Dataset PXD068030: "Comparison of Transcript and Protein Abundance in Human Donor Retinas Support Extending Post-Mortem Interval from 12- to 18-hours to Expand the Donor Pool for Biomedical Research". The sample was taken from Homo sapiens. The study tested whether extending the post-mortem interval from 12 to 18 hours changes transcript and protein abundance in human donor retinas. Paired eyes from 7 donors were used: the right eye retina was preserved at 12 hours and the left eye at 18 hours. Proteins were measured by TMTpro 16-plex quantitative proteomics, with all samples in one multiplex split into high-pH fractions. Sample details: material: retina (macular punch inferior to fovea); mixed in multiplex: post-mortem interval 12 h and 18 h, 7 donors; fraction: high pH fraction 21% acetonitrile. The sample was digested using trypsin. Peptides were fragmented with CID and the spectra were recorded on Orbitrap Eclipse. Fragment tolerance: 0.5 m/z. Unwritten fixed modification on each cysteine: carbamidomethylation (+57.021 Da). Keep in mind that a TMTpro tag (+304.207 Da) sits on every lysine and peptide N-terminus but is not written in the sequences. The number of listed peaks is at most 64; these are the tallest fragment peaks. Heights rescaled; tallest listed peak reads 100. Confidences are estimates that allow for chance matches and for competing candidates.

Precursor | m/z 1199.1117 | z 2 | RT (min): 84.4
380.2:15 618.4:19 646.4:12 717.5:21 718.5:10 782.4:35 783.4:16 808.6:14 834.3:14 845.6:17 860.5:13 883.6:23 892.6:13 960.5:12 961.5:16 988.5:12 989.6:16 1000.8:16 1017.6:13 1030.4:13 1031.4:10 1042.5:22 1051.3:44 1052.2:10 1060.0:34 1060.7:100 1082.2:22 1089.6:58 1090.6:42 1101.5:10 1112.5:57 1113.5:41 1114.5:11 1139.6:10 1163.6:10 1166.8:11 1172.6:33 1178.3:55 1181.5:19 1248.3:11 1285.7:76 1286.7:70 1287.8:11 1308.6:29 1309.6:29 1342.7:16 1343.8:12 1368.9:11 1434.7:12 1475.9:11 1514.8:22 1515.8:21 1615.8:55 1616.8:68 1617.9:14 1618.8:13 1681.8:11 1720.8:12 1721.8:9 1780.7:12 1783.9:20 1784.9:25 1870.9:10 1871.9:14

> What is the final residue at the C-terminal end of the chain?
Tyrosine (Y).

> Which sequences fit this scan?
#1 TLVVQDEPVGGDTPASFTPY, 99%

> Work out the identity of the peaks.
y3 at 380.2, b3 at 618.4, b4 at 717.5, b4 isotope at 718.5, y7 at 782.4, y7 isotope at 783.4, b5 at 845.6, b6 at 960.5, b7 at 1089.6, b7 isotope at 1090.6, y11 at 1112.5, y11 isotope at 1113.5, b9 at 1285.7, b9 isotope at 1286.7, y13 at 1308.6, y13 isotope at 1309.6, b10 at 1342.7, b10 isotope at 1343.8, b12 at 1514.8, b12 isotope at 1515.8, b13 at 1615.8, b13 isotope at 1616.8, b15 at 1783.9, b15 isotope at 1784.9, b16 at 1870.9, b16 isotope at 1871.9

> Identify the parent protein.
Lysine-specific demethylase 3B (KDM3B, Q7LBC6), residues 366 to 385.